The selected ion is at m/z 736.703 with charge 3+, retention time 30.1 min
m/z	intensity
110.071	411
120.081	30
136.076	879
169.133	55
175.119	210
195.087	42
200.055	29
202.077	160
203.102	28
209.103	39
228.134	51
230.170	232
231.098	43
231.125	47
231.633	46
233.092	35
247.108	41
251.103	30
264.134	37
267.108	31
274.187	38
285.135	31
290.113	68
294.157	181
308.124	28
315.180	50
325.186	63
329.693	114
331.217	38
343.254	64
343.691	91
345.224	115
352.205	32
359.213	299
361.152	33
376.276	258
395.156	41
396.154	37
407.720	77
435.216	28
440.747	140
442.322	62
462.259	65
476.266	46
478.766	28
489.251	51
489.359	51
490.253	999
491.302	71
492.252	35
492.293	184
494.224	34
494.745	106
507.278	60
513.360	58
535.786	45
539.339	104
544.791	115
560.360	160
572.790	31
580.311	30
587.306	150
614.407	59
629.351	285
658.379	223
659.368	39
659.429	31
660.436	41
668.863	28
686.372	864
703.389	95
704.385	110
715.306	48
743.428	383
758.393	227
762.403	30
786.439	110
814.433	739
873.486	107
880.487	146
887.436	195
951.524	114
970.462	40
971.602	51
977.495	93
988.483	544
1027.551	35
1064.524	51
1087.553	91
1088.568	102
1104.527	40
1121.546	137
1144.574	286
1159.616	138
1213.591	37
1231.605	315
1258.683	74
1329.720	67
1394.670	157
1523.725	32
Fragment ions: y1 +R at 175.119; y2 +V at 274.187; y3 +A at 345.224; y4 +F at 492.293; y5 +H at 629.351; y5++ at 315.180; y6 +E at 758.393; y7 +E at 887.436; y8 +T at 988.483; y8++ at 494.745; y9 +V at 1087.553; y10 +G at 1144.574; y10++ at 572.790; y11 +S at 1231.605; y12 +Y at 1394.670; b1 +(tmt)-E at 359.213; b2 +M at 490.253; b3 +P at 587.306; b4 +V at 686.372; b5 +Q at 814.433; b6 +Y at 977.495; b7 +S at 1064.524; b8 +G at 1121.546; y7-H2O++ at 435.216; y11-H2O at 1213.591; b8-NH3 at 1104.527; a1 at 331.217; a2 at 462.259; a4 at 658.379; a5 at 786.439; TE-CO internal at 203.102; VQ internal at 228.134; TE internal at 231.098; YS-H2O internal at 233.092; YS internal at 251.103; EH internal at 267.108; HF internal at 285.135; YSG-H2O internal at 290.113; YSG internal at 308.124; PVQ internal at 325.186; EEH internal at 396.154; imm. H at 110.071; imm. F at 120.081; imm. Y at 136.076; tag ion at 230.170
Candidate: (tmt)-EMPVQYSGVTEEHFAVR
Estimated confidence: 0.99
Monoisotopic mass: 2207.0884 Da; Explained intensity: 67%; Bonds covered: 16 of 16; Precursor neutral mass: 2207.087 Da

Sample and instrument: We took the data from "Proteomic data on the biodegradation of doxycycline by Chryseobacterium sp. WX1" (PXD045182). The sample comes from Chryseobacterium sp. P567. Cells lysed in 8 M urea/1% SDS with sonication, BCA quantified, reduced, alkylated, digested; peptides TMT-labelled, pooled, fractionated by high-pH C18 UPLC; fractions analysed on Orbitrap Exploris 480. Digestion protease: trypsin. Precursors were fragmented using HCD; instrument: Orbitrap Exploris 480.